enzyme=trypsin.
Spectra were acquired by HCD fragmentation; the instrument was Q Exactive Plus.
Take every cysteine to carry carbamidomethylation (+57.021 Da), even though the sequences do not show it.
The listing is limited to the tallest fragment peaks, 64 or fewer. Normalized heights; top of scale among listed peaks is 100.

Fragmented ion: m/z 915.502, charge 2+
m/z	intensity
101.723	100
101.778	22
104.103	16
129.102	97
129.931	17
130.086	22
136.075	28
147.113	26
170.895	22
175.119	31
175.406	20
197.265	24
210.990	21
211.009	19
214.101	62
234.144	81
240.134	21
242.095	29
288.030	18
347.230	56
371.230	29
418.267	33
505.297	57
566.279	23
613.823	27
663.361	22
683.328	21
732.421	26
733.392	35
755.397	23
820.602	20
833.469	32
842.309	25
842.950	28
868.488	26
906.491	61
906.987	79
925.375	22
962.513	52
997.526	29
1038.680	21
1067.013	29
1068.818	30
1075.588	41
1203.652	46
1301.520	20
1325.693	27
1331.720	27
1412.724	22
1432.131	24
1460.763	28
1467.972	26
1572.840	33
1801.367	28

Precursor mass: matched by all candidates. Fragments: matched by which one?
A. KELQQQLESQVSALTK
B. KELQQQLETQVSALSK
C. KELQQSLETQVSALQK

B. Count the b and y ions that match: 11 for A, 20 for B and 5 for C.

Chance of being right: 0.99
Ion assignments: 129.102 is y1-H2O, 130.086 is y1-NH3, 147.113 is y1, 234.144 is y2, 240.134 is b2-H2O, 347.230 is y3, 371.230 is b3, 418.267 is y4, 505.297 is y5, 613.823 is b10++, 663.361 is b11++, 732.421 is y7, 733.392 is b13-H2O++, 755.397 is b6, 833.469 is y8, 842.950 is y15-NH3++, 868.488 is b7, 906.491 is parent-H2O++, 906.987 is parent-NH3++, 962.513 is y9, 997.526 is b8, 1075.588 is y10, 1203.652 is y11, 1325.693 is b11, 1331.720 is y12, 1412.724 is b12, 1572.840 is y14